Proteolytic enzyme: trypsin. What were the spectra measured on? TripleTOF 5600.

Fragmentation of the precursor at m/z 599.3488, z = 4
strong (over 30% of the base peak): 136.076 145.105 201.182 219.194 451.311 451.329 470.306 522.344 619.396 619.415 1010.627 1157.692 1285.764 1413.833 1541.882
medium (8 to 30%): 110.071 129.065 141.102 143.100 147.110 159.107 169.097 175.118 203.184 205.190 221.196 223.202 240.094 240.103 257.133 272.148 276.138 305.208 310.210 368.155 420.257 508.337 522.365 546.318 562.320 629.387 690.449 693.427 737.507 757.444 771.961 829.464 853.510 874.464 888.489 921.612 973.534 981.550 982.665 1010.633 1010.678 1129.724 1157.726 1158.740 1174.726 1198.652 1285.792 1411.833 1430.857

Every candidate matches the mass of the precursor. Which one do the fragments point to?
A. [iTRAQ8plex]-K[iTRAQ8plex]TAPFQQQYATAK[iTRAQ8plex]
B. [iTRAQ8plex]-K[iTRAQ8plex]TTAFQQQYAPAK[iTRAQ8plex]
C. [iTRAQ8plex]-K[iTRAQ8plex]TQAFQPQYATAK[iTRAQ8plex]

B. Compare the matched b and y ions: 3 for A, 15 for B and 3 for C.

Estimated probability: 99%
What each peak is: 451.311 is y(1), 522.365 is y(2), 619.415 is y(3), 310.210 is y(3)(2+), 690.449 is y(4), 853.510 is y(5), 981.550 is y(6), 737.507 is b(1), 470.306 is b(3)(2+), 1010.633 is b(4), 1157.726 is b(5), 1285.764 is b(6), 1413.833 is b(7), 1541.882 is b(8), 888.489 is b(10)(2+), 921.612 is b(3)-H2O, 136.076 is Y immonium